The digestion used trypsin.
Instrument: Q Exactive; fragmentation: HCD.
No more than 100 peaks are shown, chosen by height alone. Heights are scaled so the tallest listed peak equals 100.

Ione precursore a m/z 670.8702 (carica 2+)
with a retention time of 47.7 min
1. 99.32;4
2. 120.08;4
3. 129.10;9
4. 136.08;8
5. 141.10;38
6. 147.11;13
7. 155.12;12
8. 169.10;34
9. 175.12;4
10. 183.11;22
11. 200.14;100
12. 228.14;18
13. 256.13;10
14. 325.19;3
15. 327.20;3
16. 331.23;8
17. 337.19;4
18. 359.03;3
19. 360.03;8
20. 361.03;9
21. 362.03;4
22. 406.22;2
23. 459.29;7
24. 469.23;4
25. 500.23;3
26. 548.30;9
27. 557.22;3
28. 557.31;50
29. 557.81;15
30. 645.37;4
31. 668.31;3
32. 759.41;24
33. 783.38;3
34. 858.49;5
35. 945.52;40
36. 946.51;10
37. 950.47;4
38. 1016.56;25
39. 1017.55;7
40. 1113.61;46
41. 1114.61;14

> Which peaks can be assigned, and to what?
[(147.11, "y1 +K"), (331.23, "y3 +AL"), (459.29, "y4 +Q"), (645.37, "y5 +W"), (759.41, "y6 +N"), (858.49, "y7 +V"), (945.52, "y8 +S"), (1016.56, "y9 +A"), (1113.61, "y10 +P"), (557.31, "y10++"), (228.14, "b2 +NL"), (325.19, "b3 +P"), (129.10, "y1-H2O"), (548.30, "y10-H2O++"), (200.14, "a2"), (141.10, "PA-CO internal"), (169.10, "PA internal"), (256.13, "PAS internal"), (500.23, "NWQA internal"), (557.81, "y10++ iso1"), (1114.61, "y10 iso1")]

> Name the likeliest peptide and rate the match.
NLPASVNWQALK
Confidence: 99%